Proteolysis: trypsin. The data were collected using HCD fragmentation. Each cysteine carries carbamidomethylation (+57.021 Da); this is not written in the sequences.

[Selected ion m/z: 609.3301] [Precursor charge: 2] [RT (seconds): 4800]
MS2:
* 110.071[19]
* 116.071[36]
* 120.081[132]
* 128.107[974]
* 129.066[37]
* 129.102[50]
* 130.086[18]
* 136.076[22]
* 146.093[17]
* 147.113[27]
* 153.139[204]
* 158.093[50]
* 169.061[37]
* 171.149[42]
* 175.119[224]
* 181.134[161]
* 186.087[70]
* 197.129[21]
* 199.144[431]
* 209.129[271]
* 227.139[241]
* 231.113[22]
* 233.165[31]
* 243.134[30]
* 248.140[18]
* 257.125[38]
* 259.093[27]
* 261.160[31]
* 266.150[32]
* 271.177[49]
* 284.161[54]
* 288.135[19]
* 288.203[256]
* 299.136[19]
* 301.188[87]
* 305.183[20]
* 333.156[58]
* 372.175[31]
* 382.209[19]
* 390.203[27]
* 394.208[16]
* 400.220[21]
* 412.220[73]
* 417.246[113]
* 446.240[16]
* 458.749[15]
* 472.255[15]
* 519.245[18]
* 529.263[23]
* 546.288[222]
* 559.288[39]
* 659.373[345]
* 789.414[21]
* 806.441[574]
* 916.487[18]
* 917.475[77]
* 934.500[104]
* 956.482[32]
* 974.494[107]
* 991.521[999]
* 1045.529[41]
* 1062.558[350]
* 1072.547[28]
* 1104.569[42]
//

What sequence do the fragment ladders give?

The precursor ion at m/z 609.3301 carries charge 2+, so its neutral mass is 1216.646 Da.

y fragments, read from the C-terminus, starting with one water and one proton (19.018):
y1 175.119: +156.101 = R
y2 288.203: +113.084 = L/I
y3 417.246: +129.043 = E
y4 546.288: +129.042 = E
y5 659.373: +113.085 = L/I
y6 806.441: +147.068 = F
y7 934.500: +128.059 = Q
y8 991.521: +57.021 = G
y9 1062.558: +71.037 = A
Final y -> MH+: 155.09 = L/I with the terminal +42.01

b series read N-terminus first; origin at a proton (1.007):
b 227.139: +226.132 = residues left unassigned
b 284.161: +57.022 = G
b 412.220: +128.059 = Q
b 559.288: +147.068 = F

Record: peptide [+42.0106]-LAGQFLEELR, matched; mass 1216.645 Da, calculated. The ladders do not distinguish L from I.

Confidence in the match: 99%
Fragment assignments:
- y8+, 991.521
- a1+, 128.107
- y6+, 806.441
- a2+, 199.144
- y9+, 1062.558
- y5+, 659.373
- b2-H2O+, 209.129
- y2+, 288.203
- b2+, 227.139
- y1+, 175.119
- y4+, 546.288
- imm. F, 120.081
- y3+, 417.246
- y8-NH3+, 974.494
- y7+, 934.500
- y7-NH3+, 917.475
- b4+, 412.220
- internal GQ, 186.087
- internal GQF, 333.156
- b3+, 284.161
- y1-NH3+, 158.093
- y2-NH3+, 271.177
- y9-NH3+, 1045.529
- b5+, 559.288
- internal AGQ, 257.125
- internal AG, 129.066
- b3-H2O+, 266.150
- internal LEE, 372.175
- internal FL-CO, 233.165
- internal FL, 261.160
- internal LE, 243.134
- internal EE, 259.093
- internal FLE, 390.203
- y4-NH3+, 529.263
- y6-NH3+, 789.414
- y3-NH3+, 400.220
- internal FLEE, 519.245
- y7-H2O+, 916.487
- b4-H2O+, 394.208
- internal GQFL, 446.240
- y7-H2O++, 458.749